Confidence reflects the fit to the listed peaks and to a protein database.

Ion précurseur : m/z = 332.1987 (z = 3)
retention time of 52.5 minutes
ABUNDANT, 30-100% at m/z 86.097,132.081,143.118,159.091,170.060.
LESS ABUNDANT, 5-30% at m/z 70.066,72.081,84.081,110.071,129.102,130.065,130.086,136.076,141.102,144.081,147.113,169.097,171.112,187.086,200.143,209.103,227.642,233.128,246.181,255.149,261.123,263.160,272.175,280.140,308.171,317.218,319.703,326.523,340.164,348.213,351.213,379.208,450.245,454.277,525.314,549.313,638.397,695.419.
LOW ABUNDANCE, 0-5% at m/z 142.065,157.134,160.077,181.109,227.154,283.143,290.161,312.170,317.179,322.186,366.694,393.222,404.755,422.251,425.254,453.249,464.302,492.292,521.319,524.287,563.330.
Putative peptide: WLGLAHAVK - very high
Mods: none | Taxon: Segatella baroniae | Measured neutral mass: 993.574 Da | Stretches of unproven order: none
Explained peaks:
147.113,y1
246.181,y2
317.218,y3
454.277,y4
227.642,y4^2+
525.314,y5
263.160,y5^2+
638.397,y6
319.703,y6^2+
695.419,y7
348.213,y7^2+
404.755,y8^2+
129.102,y1-H2O
130.086,y1-NH3
272.175,a2
326.523,parent-NH3^3+
143.118,internal-LG-CO
171.112,internal-LG
181.109,internal-AH-CO
209.103,internal-AH
280.140,internal-AHA
308.171,internal-HAV
322.186,internal-LAH
379.208,internal-GLAH
393.222,internal-LAHA
72.081,V immonium
84.081,K-NH3 immonium
86.097,L/I immonium
110.071,H immonium
159.091,W immonium

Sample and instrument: Sample from Segatella baroniae B14. Experimental condition: strain: B14; material: cells; medium: M2-B. Enzymatic digestion was performed using trypsin. MS instrument: Q Exactive HF | fragmentation: HCD.